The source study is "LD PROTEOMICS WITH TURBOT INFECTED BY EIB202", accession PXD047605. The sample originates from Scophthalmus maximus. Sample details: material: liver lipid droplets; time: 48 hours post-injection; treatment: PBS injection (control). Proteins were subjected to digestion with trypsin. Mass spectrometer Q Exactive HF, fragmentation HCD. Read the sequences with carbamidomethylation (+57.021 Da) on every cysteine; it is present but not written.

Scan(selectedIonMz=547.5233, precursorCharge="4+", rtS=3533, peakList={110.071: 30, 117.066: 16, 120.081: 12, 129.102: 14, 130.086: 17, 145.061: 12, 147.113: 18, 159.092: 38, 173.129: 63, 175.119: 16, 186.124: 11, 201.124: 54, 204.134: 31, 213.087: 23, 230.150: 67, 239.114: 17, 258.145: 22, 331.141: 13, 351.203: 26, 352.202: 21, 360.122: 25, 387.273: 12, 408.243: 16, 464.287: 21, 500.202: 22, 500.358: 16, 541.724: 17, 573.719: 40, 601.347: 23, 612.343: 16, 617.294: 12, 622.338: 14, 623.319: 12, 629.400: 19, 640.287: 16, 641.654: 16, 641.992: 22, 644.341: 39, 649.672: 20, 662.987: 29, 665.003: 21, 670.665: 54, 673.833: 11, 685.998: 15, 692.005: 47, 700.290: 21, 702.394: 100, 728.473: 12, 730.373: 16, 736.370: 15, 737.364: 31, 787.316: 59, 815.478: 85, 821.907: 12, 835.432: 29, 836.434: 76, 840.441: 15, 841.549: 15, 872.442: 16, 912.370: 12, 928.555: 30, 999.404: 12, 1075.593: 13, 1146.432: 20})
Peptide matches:
#1 ISGWTHAM[+15.9949]PDM[+15.9949]IITHLFGK (0.99)
PTMs: oxidation on M8 and oxidation on M11
Elemental formula: C99H151N25O27S2
Monoisotopic mass: 2186.0653 Da
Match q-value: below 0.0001
Observed mass: 2186.064 Da
Interpreted peaks: immonium H 110.071 | int. SG-CO 117.066 | immonium F 120.081 | y1-H2O 129.102 | y1-NH3 130.086 | int. SG 145.061 | y1 147.113 | immonium W 159.092 | a2 173.129 | y2-H2O 186.124 | b2 201.124 | y2 204.134 | int. PD 213.087 | a3 230.150 | int. TH 239.114 | b3 258.145 | int. SGW 331.141 | y3 351.203 | int. M[+15.9949]PD 360.122 | y7++ 408.243 | y4 464.287 | y5 601.347 | y11-CH4SO++ 612.343 | y11++ 644.341 | y17+++ 662.987 | y18+++ 692.005 | y6 702.394 | y7 815.478 | y14++ 821.907 | y8 928.555 | y9 1075.593